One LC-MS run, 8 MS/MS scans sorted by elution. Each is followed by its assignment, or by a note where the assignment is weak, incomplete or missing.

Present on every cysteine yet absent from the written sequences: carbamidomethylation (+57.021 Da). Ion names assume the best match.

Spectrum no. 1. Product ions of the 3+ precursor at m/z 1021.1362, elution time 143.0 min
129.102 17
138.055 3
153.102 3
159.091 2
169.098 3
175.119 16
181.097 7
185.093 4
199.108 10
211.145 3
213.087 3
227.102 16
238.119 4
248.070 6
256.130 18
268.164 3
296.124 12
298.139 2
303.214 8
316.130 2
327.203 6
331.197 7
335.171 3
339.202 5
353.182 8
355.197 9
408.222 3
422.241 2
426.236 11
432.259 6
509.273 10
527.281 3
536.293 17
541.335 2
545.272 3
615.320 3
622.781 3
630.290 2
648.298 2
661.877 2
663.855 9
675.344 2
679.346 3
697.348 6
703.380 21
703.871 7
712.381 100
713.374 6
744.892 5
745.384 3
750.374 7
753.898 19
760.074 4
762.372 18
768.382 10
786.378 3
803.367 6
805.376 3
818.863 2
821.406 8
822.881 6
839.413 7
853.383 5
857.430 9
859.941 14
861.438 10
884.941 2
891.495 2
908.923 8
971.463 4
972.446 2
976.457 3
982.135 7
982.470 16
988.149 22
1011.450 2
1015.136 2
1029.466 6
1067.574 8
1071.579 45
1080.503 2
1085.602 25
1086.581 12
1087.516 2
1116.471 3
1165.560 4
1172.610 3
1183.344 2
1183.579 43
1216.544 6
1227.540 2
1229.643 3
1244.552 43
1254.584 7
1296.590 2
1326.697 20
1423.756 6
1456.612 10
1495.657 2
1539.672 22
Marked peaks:
- y_1, 175.12
- y_2, 303.21
- y_3, 432.26
- y_5, 675.34
- y_6, 762.37
- y_7, 861.44
- y_9, 1071.58
- y_9++, 536.29
- y_10, 1172.61
- y_11, 1229.64
- y_11++, 615.32
- y_12, 1326.70
- y_12++, 663.86
- y_13, 1423.76
- y_13++, 712.38
- y_16++, 908.92
- b_2, 316.13
- b_6, 803.37
- b_8, 1029.47
- b_10, 1244.55
- b_10++, 622.78
- y_9-H2O++, 527.28
- y_13-H2O++, 703.38
- y_13-NH3++, 703.87
- y_14-H3PO4++, 753.90
- y_16-H3PO4++, 859.94
- b_8-H2O, 1011.45
- b_10-NH3, 1227.54
- b_13-H3PO4, 1539.67
- b_14-H3PO4++, 818.86
- precursor-H3PO4+++, 988.15
- precursor-NH3+++, 1015.14
- int(TP-H2O), 181.10
- int(PD-CO), 185.09
- int(TP), 199.11
- int(PL), 211.15
- int(PD), 213.09
- int(PE), 227.10
- int(PGT-H2O), 238.12
- int(PGT), 256.13
- int(PPGT), 353.18
- W immonium, 159.09
Possible identities:
1) WEETRTPESQPDT(+79.97)PPGTPLVSQDEKR at M+1: secure
Mods: phosphorylation on T13 | Formula: C127H199N36O50P | Backbone bonds with an ion: 15 of 25

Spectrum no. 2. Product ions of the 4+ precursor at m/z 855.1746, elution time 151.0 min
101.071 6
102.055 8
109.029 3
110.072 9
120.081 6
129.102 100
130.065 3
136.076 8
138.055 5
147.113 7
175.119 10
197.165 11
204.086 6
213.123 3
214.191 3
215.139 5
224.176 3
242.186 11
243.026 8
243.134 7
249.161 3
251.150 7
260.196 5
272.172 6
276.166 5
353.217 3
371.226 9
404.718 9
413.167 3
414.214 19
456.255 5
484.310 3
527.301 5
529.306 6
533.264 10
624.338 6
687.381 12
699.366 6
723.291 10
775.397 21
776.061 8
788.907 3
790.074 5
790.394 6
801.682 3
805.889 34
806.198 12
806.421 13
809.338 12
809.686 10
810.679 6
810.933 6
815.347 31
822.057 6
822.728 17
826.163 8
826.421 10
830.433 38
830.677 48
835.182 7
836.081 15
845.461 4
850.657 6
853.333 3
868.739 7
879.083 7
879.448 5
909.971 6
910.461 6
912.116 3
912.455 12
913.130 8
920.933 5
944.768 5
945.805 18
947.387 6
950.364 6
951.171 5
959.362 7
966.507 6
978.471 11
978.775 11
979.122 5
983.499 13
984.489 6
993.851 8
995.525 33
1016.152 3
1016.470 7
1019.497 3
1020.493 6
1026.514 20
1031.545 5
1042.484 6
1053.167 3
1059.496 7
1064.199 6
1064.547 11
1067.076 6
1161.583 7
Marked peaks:
- y_1, 175.12
- y_2, 272.17
- y_4, 456.26
- y_9, 995.53
- y_23+++, 868.74
- y_25+++, 944.77
- y_26+++, 978.47
- y_27+++, 1016.15
- b_2, 242.19
- b_3, 371.23
- b_4, 484.31
- y_10-H3PO4, 1064.55
- y_11-H3PO4, 1161.58
- y_19-H3PO4++, 1019.50
- b_2-H2O, 224.18
- b_3-H2O, 353.22
- a_2, 214.19
- precursor-H3PO4++++, 830.43
- precursor-NH3++++, 850.66
- Q immonium, 101.07
- E immonium, 102.06
- precursor-H3PO4++++ isotope, 830.68
Possible identities:
1) KIEITVEPSQRPGTAINRS(+79.97)PS(+79.97)PISNQPSPR at M+1: uncertain
2) KIEIT(+79.97)VEPSQRPGTAINRSPS(+79.97)PISNQPSPR at M+1: outside chance
3) KIEITVEPSQRPGT(+79.97)AINRSPS(+79.97)PISNQPSPR at M+1: outside chance
4) KIEITVEPS(+79.97)QRPGTAINRSPS(+79.97)PISNQPSPR at M+1: outside chance

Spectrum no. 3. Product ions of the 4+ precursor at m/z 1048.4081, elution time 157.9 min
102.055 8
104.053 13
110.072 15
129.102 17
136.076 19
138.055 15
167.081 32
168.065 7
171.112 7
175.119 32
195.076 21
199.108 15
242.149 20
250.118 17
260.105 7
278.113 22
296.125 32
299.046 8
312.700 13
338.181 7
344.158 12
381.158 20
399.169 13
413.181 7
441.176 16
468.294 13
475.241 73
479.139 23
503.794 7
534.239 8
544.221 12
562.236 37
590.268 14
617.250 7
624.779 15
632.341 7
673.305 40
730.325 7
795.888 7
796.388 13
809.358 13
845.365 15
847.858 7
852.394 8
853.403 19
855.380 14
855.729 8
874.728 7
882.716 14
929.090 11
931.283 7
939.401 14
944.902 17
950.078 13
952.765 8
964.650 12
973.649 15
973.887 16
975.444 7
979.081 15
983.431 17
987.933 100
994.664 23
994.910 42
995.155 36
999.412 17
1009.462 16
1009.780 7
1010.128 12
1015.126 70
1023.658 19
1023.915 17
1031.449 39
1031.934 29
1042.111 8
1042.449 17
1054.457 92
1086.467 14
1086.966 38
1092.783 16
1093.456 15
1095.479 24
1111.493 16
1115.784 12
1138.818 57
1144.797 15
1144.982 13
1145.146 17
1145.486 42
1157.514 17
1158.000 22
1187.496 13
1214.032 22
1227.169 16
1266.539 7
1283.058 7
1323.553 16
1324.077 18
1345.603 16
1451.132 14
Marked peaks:
- y_1, 175.12
- y_2, 338.18
- y_3, 475.24
- y_4, 590.27
- y_6, 852.39
- y_7, 983.43
- y_8, 1111.49
- y_9++, 624.78
- y_10, 1345.60
- y_10++, 673.31
- y_15++, 939.40
- y_16++, 987.93
- y_17++, 1031.45
- y_18++, 1095.48
- y_20+++, 809.36
- y_22+++, 882.72
- y_24+++, 950.08
- y_25+++, 979.08
- y_27+++, 1054.46
- y_28+++, 1092.78
- y_33++++, 973.65
- b_2, 299.05
- y_18-H2O++, 1086.47
- y_18-NH3++, 1086.97
- b_4-H3PO4, 399.17
- b_4-H2O, 479.14
- b_5-H3PO4, 562.24
- b_8-H3PO4, 931.28
- precursor-H3PO4++++, 1023.66
- int(PT-CO), 171.11
- int(PT), 199.11
- int(QM), 260.11
- E immonium, 102.06
- M immonium, 104.05
- H immonium, 110.07
- Y immonium, 136.08
- y_6 isotope, 853.40
- precursor-H3PO4++++ isotope, 1023.92
Possible identities:
1) MS(+79.97)PTYSS(+79.97)DPESSDYGHVQSPPSCTSPHQMYVDHYR at M+1: outside chance
2) MS(+79.97)PTYS(+79.97)SDPESSDYGHVQSPPSCTSPHQMYVDHYR at M+1: outside chance
3) MS(+79.97)PTYSSDPESS(+79.97)DYGHVQSPPSCTSPHQMYVDHYR at M+1: outside chance
4) MS(+79.97)PTYSSDPES(+79.97)SDYGHVQSPPSCTSPHQMYVDHYR at M+1: outside chance

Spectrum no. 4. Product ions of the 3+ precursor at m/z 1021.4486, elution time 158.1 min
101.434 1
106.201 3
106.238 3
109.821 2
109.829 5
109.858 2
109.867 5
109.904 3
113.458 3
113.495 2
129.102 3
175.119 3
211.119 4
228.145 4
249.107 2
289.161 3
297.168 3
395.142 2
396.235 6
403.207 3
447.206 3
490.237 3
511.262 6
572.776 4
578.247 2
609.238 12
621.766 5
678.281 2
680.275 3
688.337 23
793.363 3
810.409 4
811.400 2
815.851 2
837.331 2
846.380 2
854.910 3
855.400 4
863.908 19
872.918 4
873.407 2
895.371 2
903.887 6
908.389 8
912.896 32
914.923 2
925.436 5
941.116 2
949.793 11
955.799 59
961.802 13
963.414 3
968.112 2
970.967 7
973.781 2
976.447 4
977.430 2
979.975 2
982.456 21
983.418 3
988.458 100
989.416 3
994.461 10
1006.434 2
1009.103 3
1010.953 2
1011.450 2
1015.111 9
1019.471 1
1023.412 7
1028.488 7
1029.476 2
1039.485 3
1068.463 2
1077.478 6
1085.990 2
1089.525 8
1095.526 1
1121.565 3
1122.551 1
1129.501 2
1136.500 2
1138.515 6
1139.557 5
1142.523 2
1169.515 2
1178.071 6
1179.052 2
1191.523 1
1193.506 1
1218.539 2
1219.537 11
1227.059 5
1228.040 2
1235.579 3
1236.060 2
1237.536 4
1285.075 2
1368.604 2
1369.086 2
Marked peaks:
- y_1, 175.12
- y_3, 289.16
- y_4, 403.21
- y_5, 490.24
- y_7, 688.34
- y_9, 1011.45
- y_11++, 578.25
- y_12++, 621.77
- y_16++, 815.85
- y_18++, 912.90
- y_19++, 963.41
- y_21++, 1077.48
- y_23++, 1191.52
- y_24++, 1227.06
- b_2, 228.15
- b_3, 395.14
- b_5, 609.24
- b_6, 680.28
- b_7, 793.36
- b_8, 908.39
- b_9, 1023.41
- b_10, 1136.50
- b_11, 1237.54
- y_8-H2O, 837.33
- y_12-H3PO4++, 572.78
- y_18-H3PO4++, 863.91
- y_18-H2O++, 903.89
- y_20-H3PO4++, 970.97
- y_20-H2O++, 1010.95
- y_21-H3PO4++, 1028.49
- y_21-H2O++, 1068.46
- y_22-H3PO4++, 1085.99
- y_24-H3PO4++, 1178.07
- y_24-NH3++, 1218.54
- y_25-H3PO4++, 1235.58
- y_27-H3PO4++, 1368.60
- b_2-NH3, 211.12
- b_3-H3PO4, 297.17
- b_4-H3PO4, 396.24
- b_5-H3PO4, 511.26
- b_8-H3PO4, 810.41
- b_9-H3PO4, 925.44
- b_11-H3PO4, 1139.56
- b_11-H2O, 1219.54
- b_22-H3PO4++, 1138.52
- precursor-H3PO4+++, 988.46
- precursor-H2O+++, 1015.11
Possible identities:
1) ARS(+79.97)VDALDDLTPPSTAESGSRS(+79.97)PTSNGGR at M+1: probable
Mods: phosphorylation on S3 and phosphorylation on S22 | Formula: C116H195N39O54P2 | Backbone bonds with an ion: 18 of 28

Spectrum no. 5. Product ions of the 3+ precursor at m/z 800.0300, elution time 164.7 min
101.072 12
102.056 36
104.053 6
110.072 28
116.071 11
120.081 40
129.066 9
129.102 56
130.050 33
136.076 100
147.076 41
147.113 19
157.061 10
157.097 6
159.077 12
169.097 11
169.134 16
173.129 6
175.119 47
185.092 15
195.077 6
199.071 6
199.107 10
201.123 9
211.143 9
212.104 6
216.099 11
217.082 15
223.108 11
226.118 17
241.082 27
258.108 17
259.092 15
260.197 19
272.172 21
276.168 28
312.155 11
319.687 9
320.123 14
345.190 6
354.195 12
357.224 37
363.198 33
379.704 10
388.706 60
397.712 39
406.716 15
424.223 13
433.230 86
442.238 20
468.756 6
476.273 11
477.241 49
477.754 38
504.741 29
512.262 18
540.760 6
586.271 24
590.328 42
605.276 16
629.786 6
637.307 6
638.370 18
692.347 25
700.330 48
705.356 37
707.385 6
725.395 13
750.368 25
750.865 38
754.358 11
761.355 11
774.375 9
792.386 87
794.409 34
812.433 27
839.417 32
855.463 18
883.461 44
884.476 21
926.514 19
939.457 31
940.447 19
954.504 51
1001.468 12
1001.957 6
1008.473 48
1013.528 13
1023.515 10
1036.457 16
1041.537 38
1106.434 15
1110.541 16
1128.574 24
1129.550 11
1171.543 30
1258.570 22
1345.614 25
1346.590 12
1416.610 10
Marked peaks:
- y_1, 175.12
- y_2, 276.17
- y_3, 363.20
- y_4, 477.24
- y_5, 590.33
- y_6, 705.36
- y_7, 792.39
- y_8, 939.46
- y_9, 1106.43
- b_3, 357.22
- b_6, 638.37
- b_6++, 319.69
- b_7, 725.40
- b_8, 812.43
- b_8++, 406.72
- b_9, 883.46
- b_9++, 442.24
- b_10, 954.50
- b_10++, 477.75
- b_11, 1041.54
- b_12, 1128.57
- y_3-H2O, 345.19
- y_7-H2O, 774.38
- y_9-H3PO4, 1008.47
- y_9-H3PO4++, 504.74
- y_10-H3PO4, 1171.54
- y_10-H3PO4++, 586.27
- y_11-H3PO4, 1258.57
- y_11-H3PO4++, 629.79
- y_12-H3PO4, 1345.61
- b_7-H2O, 707.39
- b_7-H2O++, 354.20
- b_8-H2O, 794.41
- b_8-H2O++, 397.71
- b_9-H2O++, 433.23
- b_10-H2O++, 468.76
- b_11-H2O, 1023.52
- b_11-H2O++, 512.26
- b_12-H2O, 1110.54
- b_13-H2O++, 637.31
- b_15-H3PO4++, 754.36
- a_10, 926.51
- int(SP-CO), 157.10
- int(SA), 159.08
- int(LS-CO), 173.13
- int(SP), 185.09
- int(LS), 201.12
- F immonium, 120.08
- Y immonium, 136.08
Possible identities:
1) RLSPPSSSAASSYS(+79.97)FSDLNSTR at M+1: secure
Mods: phosphorylation on S14 | Formula: C97H154N29O40P | Backbone bonds with an ion: 17 of 21

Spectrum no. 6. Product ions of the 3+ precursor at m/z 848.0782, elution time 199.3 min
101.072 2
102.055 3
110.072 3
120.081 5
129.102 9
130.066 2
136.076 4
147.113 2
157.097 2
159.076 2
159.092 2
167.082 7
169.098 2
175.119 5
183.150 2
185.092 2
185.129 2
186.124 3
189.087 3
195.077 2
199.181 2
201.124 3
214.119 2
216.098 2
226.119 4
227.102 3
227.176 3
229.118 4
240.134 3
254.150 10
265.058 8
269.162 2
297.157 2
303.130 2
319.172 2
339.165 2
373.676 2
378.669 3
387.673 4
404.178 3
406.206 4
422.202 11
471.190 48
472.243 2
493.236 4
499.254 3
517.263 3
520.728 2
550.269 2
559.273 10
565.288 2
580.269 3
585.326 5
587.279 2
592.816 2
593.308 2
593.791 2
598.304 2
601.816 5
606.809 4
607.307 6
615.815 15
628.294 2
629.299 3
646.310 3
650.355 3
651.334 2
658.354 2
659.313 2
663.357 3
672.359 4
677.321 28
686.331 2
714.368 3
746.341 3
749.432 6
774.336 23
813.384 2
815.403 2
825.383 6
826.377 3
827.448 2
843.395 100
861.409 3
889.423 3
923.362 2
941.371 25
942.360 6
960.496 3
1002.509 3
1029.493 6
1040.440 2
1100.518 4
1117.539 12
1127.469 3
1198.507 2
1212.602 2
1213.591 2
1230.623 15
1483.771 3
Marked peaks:
- y_1, 175.12
- y_3, 319.17
- y_4, 406.21
- y_5, 493.24
- y_6, 580.27
- y_7, 677.32
- y_7++, 339.17
- y_9, 941.37
- y_9++, 471.19
- y_10, 1040.44
- y_10++, 520.73
- y_11, 1127.47
- y_12, 1198.51
- b_2, 189.09
- b_3, 303.13
- b_4, 404.18
- b_5, 517.26
- b_6, 646.31
- b_8, 889.42
- b_9, 1002.51
- b_10, 1117.54
- b_10++, 559.27
- b_11, 1230.62
- b_11++, 615.82
- b_12++, 672.36
- y_7-H2O, 659.31
- y_8-H3PO4, 746.34
- y_8-H3PO4++, 373.68
- y_9-H3PO4, 843.40
- y_9-H2O, 923.36
- y_9-H3PO4++, 422.20
- y_11-H3PO4, 1029.49
- b_5-H2O, 499.25
- b_6-H2O, 628.29
- b_10-NH3, 1100.52
- b_10-H2O++, 550.27
- b_11-H2O, 1212.60
- b_11-NH3, 1213.59
- b_11-H2O++, 606.81
- b_11-NH3++, 607.31
- b_12-H2O++, 663.36
- b_14-H2O, 1483.77
- int(PS-CO), 157.10
- int(AS), 159.08
- int(PS-H2O), 167.08
- int(PS), 185.09
- int(LA), 185.13
- int(LL-CO), 199.18
- int(DL-CO), 201.12
- int(NT), 216.10
- int(LL), 227.18
- int(DL), 229.12
- int(PS(+79.97)), 265.06
- int(KDLD), 472.24
- E immonium, 102.06
- b_6-H2O isotope, 629.30
Possible identities:
1) TSNTLEKDLDLLASVPS(+79.97)PSSSGSR at M+1: secure
Mods: phosphorylation on S17 | Formula: C102H174N29O44P | Backbone bonds with an ion: 19 of 23

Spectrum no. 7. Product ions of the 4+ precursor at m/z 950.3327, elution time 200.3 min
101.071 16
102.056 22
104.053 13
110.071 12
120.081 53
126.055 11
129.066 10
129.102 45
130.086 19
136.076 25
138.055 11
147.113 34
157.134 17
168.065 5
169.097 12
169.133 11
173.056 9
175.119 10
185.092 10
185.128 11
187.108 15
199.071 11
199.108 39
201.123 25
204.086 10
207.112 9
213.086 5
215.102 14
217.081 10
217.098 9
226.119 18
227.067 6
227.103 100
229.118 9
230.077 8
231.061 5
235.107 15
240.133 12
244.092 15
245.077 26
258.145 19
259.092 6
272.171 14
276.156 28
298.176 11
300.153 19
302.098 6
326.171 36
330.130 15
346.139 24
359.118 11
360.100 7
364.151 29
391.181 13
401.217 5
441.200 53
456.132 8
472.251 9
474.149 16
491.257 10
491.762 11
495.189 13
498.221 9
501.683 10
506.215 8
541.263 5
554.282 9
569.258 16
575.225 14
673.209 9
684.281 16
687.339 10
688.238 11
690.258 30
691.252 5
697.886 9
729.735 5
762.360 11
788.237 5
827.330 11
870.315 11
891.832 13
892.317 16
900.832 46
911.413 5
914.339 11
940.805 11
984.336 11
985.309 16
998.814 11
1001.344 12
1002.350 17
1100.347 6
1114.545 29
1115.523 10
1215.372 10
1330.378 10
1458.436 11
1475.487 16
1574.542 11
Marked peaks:
- y_1, 147.11
- y_2, 276.16
- y_3, 391.18
- y_4, 506.22
- y_5, 673.21
- y_6, 788.24
- y_17++, 998.81
- b_2, 235.11
- b_3, 364.15
- b_4, 495.19
- b_7, 870.32
- b_8, 1001.34
- y_1-H2O, 129.10
- y_1-NH3, 130.09
- y_2-H2O, 258.15
- y_5-H3PO4, 575.23
- y_6-H3PO4, 690.26
- y_8-H3PO4, 985.31
- y_9-H3PO4, 1100.35
- y_10-H3PO4, 1215.37
- y_11-H3PO4, 1330.38
- y_13-H3PO4, 1458.44
- y_13-H3PO4++, 729.74
- b_2-H2O, 217.10
- b_3-H2O, 346.14
- b_8-NH3, 984.34
- a_2, 207.11
- int(GGD), 230.08
- int(DGA), 244.09
- int(GDE), 302.10
- int(DLP), 326.17
- int(DVD), 330.13
- int(GGDE), 359.12
- int(PEVD), 441.20
- int(PEVDG), 498.22
- int(PEVDGA), 569.26
- Q immonium, 101.07
- E immonium, 102.06
- M immonium, 104.05
- F immonium, 120.08
- b_8 isotope, 1002.35
Possible identities:
1) FSEMM(+15.99)NNMGGDEDVDLPEVDGADDDS(+79.97)QDS(+79.97)DDEK at M+1: favoured
2) FSEMMNNM(+15.99)GGDEDVDLPEVDGADDDS(+79.97)QDS(+79.97)DDEK at M+1: outside chance
3) FSEM(+15.99)MNNMGGDEDVDLPEVDGADDDS(+79.97)QDS(+79.97)DDEK at M+1: outside chance

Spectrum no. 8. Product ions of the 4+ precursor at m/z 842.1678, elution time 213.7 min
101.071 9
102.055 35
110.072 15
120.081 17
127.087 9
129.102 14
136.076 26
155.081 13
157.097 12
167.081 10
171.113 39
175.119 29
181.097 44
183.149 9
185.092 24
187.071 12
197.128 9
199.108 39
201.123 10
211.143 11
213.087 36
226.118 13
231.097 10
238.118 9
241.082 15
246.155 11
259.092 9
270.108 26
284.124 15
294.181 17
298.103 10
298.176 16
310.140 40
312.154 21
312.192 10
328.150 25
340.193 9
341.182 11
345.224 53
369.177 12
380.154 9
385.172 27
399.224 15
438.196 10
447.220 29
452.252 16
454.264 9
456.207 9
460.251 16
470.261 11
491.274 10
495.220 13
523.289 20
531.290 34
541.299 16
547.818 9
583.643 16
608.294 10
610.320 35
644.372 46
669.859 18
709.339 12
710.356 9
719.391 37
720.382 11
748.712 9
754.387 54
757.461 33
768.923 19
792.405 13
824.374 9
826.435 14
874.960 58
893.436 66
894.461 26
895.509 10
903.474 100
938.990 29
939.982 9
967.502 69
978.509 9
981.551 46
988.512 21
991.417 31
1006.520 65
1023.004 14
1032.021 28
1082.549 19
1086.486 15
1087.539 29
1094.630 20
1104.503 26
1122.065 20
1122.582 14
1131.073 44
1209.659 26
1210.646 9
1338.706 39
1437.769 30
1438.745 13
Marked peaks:
- y_1, 175.12
- y_2, 246.16
- y_3, 345.22
- y_4, 460.25
- y_5, 531.29
- y_6, 644.37
- y_7, 757.46
- y_9, 981.55
- y_9++, 491.27
- y_10, 1094.63
- y_10++, 547.82
- y_11, 1209.66
- y_12, 1338.71
- y_12++, 669.86
- y_13, 1437.77
- y_13++, 719.39
- y_14++, 768.92
- y_15++, 826.44
- y_16++, 874.96
- y_16+++, 583.64
- y_17++, 903.47
- y_18++, 938.99
- y_19++, 967.50
- y_20++, 1032.02
- y_21++, 1082.55
- y_22++, 1131.07
- y_22+++, 754.39
- b_2, 185.09
- b_3, 298.18
- b_4, 399.22
- b_5, 470.26
- b_6, 541.30
- b_10, 991.42
- b_11, 1104.50
- y_17-H2O++, 894.46
- y_22-H2O++, 1122.07
- b_2-H2O, 167.08
- b_5-H2O, 452.25
- b_6-H2O, 523.29
- b_7-H3PO4, 610.32
- b_10-H3PO4, 893.44
- b_11-H3PO4, 1006.52
- b_11-H2O, 1086.49
- a_2, 157.10
- int(PG-CO), 127.09
- int(PG), 155.08
- int(VA), 171.11
- int(PT-H2O), 181.10
- int(PL-CO), 183.15
- int(GE), 187.07
- int(PT), 199.11
- int(IS), 201.12
- int(PL), 211.14
- int(PD), 213.09
- int(AGP), 226.12
- int(TE), 231.10
- int(GPD), 270.11
- int(PGE), 284.12
- int(PLT-H2O), 294.18
- int(PTE-H2O), 310.14
- int(PDV), 312.15
- int(PLT), 312.19
- int(PTE), 328.15
- int(GPDV), 369.18
- int(PTEG), 385.17
- int(PLTAA), 454.26
- int(PTEGA), 456.21
- E immonium, 102.06
- H immonium, 110.07
Possible identities:
1) SPLTAAS(+79.97)PGELPTEGAGPDVVEDISHLLADVAR at M+1: secure
Mods: phosphorylation on S7 | Formula: C142H231N38O54P | Backbone bonds with an ion: 27 of 32

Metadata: Sample source (organism): Homo sapiens. Sample conditions: health: multiple myeloma; strain: MM.1S; extract: phosphopeptide enrichment (Fe3+-IMAC). Proteins were proteolysed with trypsin. The spectra come from Q Exactive Plus, and fragmentation was by HCD.